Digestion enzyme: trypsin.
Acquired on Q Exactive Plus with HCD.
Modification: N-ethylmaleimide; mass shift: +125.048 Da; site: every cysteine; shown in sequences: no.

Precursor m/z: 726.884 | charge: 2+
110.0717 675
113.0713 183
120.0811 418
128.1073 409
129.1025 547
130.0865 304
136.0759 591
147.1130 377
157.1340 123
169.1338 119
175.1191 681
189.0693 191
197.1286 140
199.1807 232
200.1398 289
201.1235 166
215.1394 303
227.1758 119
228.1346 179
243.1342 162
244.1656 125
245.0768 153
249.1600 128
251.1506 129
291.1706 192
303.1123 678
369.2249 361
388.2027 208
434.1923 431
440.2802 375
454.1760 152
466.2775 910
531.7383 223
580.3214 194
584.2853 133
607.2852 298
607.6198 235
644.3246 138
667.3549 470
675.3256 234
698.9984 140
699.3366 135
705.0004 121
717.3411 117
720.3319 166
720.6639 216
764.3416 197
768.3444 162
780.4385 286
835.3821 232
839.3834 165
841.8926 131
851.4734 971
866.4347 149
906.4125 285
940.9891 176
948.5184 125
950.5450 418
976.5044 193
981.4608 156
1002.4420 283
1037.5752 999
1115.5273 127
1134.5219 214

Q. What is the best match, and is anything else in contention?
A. GMNISVAISNPPPR
Confidence in the match: 99%
Other possibilities: none close

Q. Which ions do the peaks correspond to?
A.
* 175.12 = y1
* 189.07 = b2
* 303.11 = b3
* 369.22 = y3
* 466.28 = y4
* 580.32 = y5
* 584.29 = b6-H2O
* 667.35 = y6
* 780.44 = y7
* 851.47 = y8
* 950.55 = y9
* 1037.58 = y10

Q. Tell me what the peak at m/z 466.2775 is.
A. Ion: y4. m/z: 466.2775. Corresponds to the last 4 residues (PPPR), charge 1+.

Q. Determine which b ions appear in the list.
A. b2 and b3.